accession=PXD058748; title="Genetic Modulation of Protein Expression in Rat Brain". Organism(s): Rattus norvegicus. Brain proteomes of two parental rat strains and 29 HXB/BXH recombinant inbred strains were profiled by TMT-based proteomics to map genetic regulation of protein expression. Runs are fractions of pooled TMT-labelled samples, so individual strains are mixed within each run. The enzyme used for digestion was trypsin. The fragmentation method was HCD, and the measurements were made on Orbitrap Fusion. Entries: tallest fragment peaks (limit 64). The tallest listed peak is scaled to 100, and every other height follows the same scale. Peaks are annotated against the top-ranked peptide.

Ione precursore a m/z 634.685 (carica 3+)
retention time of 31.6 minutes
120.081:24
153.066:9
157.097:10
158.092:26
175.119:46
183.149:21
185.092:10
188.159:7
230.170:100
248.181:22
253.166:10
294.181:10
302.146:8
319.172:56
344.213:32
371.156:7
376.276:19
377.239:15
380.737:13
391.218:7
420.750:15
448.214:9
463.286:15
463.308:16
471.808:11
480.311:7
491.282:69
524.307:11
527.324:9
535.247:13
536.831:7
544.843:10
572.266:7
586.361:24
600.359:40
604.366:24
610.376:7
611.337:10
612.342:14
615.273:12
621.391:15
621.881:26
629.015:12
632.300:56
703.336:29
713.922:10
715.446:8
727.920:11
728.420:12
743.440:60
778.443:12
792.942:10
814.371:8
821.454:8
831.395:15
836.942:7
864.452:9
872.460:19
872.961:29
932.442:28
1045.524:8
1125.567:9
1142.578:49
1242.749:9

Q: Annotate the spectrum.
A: y1+ +R = 175.119, y3+ +GS = 319.172, y4+ +E = 448.214, y5+ +S = 535.247, y6+ +P = 632.300, y7+ +A = 703.336, y8+ +Q = 831.395, y9+ +T = 932.442, y10+ +L = 1045.524, y11+ +P = 1142.578, b1+ +[TMT6plex]-N = 344.213, b2+ +F = 491.282, b3+ +L = 604.366, b4++ +R = 380.737, b8++ = 600.359, b11++ +APS = 727.920, y1-NH3+ = 158.092, y3-NH3+ = 302.146, y6-NH3+ = 615.273, y8-NH3+ = 814.371, b4-NH3+ = 743.440, b5-NH3++ = 420.750, b7-H2O++ = 527.324, a2+ = 463.286, precursor-NH3+++ = 629.015, int(PS-CO) = 157.097, int(PS) = 185.092, int(PSEG) = 371.156, imm F = 120.081, tag ion = 230.170, b11++ isotope = 728.420

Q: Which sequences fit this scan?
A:
1. [TMT6plex]-NFLRPLTQAPSEGSR, probability 99%

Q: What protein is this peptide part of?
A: DENN domain containing 4B (Dennd4b, F1LTT7), residues 594 to 608 (not unique: other genes encoding it, 1).